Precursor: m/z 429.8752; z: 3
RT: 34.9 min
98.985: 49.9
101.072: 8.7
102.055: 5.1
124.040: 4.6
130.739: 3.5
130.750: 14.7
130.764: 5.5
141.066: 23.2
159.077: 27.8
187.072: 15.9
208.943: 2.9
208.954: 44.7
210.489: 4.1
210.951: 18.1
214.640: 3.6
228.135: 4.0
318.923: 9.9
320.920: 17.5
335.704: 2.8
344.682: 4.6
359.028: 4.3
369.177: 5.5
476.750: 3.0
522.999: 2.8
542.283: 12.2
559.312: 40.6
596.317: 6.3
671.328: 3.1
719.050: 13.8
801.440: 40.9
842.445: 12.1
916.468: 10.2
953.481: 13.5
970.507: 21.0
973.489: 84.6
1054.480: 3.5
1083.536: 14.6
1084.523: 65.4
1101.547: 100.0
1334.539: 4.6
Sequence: GEQGDIEPRRM
Match confidence: firm, 99%
Next best: none close
Modifications: none
Monoisotopic mass: 1286.6037 Da
Intensity explained: 59%
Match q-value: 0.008
Source protein: Ras GTPase-activating protein-binding protein 1 (G3BP1, Q13283)
Residues: 323-333
Taxon: Homo sapiens
Order taken from the database: G1-E2, P8-M11
Ion assignments:
* 559.312 = y4
* 344.682 = y5(2+)
* 801.440 = y6
* 916.468 = y7
* 973.489 = y8
* 1101.547 = y9
* 187.072 = b2
* 542.283 = y4-NH3
* 671.328 = y5-NH3
* 1083.536 = y9-H2O
* 1084.523 = y9-NH3
* 159.077 = a2
* 101.072 = immonium Q
* 102.055 = immonium E

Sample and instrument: The specimen is from Homo sapiens. These peptides were analyzed without prior protease digestion. Instrument = Q Exactive HF.